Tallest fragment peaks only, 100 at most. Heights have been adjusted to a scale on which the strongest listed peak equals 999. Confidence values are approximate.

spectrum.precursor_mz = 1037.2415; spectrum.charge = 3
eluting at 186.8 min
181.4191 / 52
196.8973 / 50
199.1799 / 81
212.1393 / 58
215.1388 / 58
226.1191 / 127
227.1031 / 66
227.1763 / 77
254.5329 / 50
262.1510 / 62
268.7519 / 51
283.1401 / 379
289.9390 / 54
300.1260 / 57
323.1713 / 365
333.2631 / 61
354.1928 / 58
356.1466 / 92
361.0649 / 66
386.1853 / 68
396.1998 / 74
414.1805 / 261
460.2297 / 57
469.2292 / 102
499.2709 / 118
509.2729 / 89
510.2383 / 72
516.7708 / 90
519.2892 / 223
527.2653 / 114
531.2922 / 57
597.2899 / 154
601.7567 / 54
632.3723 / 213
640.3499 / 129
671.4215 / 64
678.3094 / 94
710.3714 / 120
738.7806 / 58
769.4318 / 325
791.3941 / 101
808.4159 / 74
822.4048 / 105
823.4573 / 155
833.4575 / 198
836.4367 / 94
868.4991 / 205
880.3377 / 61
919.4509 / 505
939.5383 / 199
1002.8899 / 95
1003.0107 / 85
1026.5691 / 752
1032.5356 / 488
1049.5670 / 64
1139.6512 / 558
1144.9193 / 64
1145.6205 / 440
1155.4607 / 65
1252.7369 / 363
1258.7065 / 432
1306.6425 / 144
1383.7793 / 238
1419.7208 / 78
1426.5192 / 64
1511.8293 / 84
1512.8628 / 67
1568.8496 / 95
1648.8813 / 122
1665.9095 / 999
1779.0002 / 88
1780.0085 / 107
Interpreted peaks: y(2) +SR at 262.1510; y(5) +GTV at 519.2892; y(6) +L at 632.3723; y(7) +H at 769.4318; y(8) +V at 868.4991; y(9) +A at 939.5383; y(10) +S at 1026.5691; y(11) +I at 1139.6512; y(12) +L at 1252.7369; y(13) +M at 1383.7793; y(14) +Q at 1511.8293; y(15) +G at 1568.8496; y(16) +P at 1665.9095; y(16) 2+ at 833.4575; y(17) +L at 1779.0002; b(5) at 509.2729; y(16)-NH3 at 1648.8813; int(LL-CO) at 199.1799; int(PQ) at 226.1191; int(PE) at 227.1031; int(LL) at 227.1763; int(PGQ) at 283.1401; int(PPQ) at 323.1713; int(PEE) at 356.1466; int(PGQM) at 414.1805; int(PEEL) at 469.2292; int(PGQML) at 527.2653; int(PEELQ) at 597.2899; int(PGQMLI) at 640.3499; int(PPQPEE) at 678.3094; int(PEELQL) at 710.3714; y(17) iso1 at 1780.0085
Putative IDs:
1. VSPPQPEELQLLLPGQMLISAVHLGTVSR (prob. 0.99)
Mods: none | Elemental formula: C139H233N37O41S | Cleavages seen: 15 of 28 | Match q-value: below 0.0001 | Protein's organism: Chlorobaculum tepidum | Measured neutral mass: 3108.703 Da | Order not fixed by the main ion series: V1-Q5, P6-L12, G25-V27, S28-R29
Looks chimeric with: IDVIEVIKPEIEAQLIGENIAYQLENR/3 at m/z 1037.23, with y(4) at 531.2922; y(6) at 822.4048; y(11) at 1306.6425; y(12) at 1419.7208

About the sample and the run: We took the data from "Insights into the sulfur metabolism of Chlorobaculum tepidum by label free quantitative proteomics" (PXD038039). Source organism: Chlorobaculum tepidum TLS. The sample: material: whole cell lysate; time: 40 hours post incubation. Cleavage enzyme: trypsin. Peptides were fragmented with HCD.